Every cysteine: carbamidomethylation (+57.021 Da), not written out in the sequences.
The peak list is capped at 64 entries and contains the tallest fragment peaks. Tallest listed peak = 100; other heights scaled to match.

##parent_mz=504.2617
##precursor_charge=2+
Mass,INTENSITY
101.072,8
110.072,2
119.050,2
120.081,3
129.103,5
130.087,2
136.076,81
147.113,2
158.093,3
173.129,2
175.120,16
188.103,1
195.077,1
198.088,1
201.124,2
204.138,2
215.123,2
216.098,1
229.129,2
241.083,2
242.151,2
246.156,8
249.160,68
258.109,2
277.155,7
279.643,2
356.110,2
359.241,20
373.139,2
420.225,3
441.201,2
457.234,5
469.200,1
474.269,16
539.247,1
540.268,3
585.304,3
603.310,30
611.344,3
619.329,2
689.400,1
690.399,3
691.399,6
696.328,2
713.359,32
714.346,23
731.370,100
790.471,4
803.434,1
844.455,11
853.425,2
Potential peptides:
* YIQEDLAR (confidence 99%)
Modified residues: none; Chemical formula: C44H70N12O15; Calculated monoisotopic mass: 1006.5084 Da; Precursor error: +0.5 ppm; Bonds covered: 7 of 7; Species: Trypanosoma brucei; Order taken from the database: none
Matched peaks: {"y1": 175.120, "y2": 246.156, "y3": 359.241, "y4": 474.269, "y5": 603.310, "y6": 731.370, "y7": 844.455, "b2": 277.155, "y1-NH3": 158.093, "y2-NH3": 229.129, "y5-H2O": 585.304, "y6-H2O": 713.359, "y6-NH3": 714.346, "a2": 249.160, "int IQ": 242.151, "int QE": 258.109, "int QED": 373.139, "imm Q": 101.072, "imm Y": 136.076}

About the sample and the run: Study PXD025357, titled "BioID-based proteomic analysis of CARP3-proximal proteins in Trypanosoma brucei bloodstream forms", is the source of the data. Organism of origin: Trypanosoma brucei. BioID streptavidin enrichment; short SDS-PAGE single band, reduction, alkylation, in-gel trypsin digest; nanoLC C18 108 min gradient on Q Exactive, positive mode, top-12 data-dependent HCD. Sample conditions: material: cells; time: bloodstream form. Proteins were cut into peptides with trypsin. Data were collected on Q Exactive. Fragments with a clear isotope pattern were recalculated as singly charged ions.